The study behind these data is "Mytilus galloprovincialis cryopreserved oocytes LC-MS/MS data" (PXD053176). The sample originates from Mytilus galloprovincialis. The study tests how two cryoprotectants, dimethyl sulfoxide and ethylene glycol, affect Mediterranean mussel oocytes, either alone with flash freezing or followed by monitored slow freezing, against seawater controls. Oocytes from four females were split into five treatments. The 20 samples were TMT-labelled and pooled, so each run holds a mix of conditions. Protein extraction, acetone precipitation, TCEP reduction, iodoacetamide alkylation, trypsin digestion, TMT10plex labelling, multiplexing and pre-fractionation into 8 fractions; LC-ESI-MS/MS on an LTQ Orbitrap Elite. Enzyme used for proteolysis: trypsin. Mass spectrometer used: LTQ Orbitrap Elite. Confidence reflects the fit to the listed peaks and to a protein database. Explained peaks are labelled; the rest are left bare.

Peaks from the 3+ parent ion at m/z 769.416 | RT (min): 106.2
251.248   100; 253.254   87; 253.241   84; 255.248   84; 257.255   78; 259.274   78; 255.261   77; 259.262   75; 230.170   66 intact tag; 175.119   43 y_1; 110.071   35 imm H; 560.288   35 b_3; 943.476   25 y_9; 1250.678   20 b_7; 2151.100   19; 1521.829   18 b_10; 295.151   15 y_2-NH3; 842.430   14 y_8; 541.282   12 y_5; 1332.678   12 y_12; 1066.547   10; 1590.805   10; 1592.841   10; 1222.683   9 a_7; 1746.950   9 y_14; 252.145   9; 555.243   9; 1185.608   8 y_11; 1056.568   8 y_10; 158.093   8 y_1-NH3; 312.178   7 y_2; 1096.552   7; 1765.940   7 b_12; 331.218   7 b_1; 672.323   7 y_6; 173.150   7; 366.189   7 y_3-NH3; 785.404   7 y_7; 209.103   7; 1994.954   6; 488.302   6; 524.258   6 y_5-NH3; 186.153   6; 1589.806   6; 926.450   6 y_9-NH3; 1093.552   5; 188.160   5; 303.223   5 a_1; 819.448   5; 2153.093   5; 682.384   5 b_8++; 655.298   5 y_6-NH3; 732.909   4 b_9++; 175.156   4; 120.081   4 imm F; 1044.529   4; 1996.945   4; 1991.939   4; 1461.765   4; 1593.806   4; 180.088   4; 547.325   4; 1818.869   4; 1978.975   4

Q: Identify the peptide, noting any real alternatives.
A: (tmt)-TNDGK(tmt)FEITGIMGTAHR
Reliability: almost certain